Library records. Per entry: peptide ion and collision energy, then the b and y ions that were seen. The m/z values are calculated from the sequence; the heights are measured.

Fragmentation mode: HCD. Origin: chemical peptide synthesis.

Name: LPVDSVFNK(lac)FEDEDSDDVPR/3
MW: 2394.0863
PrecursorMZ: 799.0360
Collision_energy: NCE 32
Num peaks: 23
175.119 37 y1
211.144 16 b2
272.172 78 y2
310.213 17 b3
371.240 58 y3
486.267 27 y4
536.787 94 b9^2+
601.294 17 y5
611.340 17 b6
688.326 60 y6
732.356 12 b12^2+
758.408 19 b7
762.328 16 y12^2+
803.353 54 y7
872.451 25 b8
932.396 27 y8
942.418 3 y15^2+
1047.422 100 y9
1062.468 9 b18^2+
1072.567 28 b9
1176.465 56 y10
1219.636 2 b10
1323.534 11 y11

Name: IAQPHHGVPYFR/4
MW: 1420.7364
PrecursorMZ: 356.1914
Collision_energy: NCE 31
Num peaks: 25
161.597 1 y2^2+
175.119 73 y1
185.128 14 b2
243.129 5 y3^2+
247.798 2 b7^3+
291.655 100 y4^2+
313.187 11 b3
322.187 45 y2
338.175 56 y8^3+
341.190 1 y5^2+
342.682 3 b6^2+
369.700 1 y6^2+
371.193 15 b7^2+
420.727 21 b8^2+
438.230 1 y7^2+
485.251 38 y3
506.759 7 y8^2+
547.299 1 b5
555.286 5 y9^2+
582.303 66 y4
681.372 1 y5
738.393 3 y6
741.379 8 b7
840.448 1 b8
875.452 9 y7

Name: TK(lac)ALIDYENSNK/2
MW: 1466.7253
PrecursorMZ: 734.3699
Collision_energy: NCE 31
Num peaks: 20
147.113 16 y1
261.156 3 y2
302.171 64 b2
348.188 12 y3
373.208 100 b3
435.185 2 y7^2+
439.237 7 b7^2+
462.231 6 y4
486.292 10 b4
548.269 2 y9^2+
591.273 10 y5
599.376 1 b5
661.317 12 b11^2+
714.403 1 b6
754.337 29 y6
869.364 33 y7
982.448 46 y8
1095.532 27 y9
1120.552 3 b9
1166.569 43 y10

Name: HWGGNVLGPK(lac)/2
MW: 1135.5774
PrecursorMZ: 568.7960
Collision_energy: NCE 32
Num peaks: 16
110.071 24 imm(H)
219.134 23 y1
316.187 100 y2
324.146 16 b2
326.154 1 b6^2+
373.208 77 y3
381.167 3 b3
438.188 1 b4
486.292 6 y4
500.267 1 y9^2+
552.231 16 b5
651.300 21 b6
756.425 1 y7
764.384 17 b7
821.405 18 b8
918.458 1 b9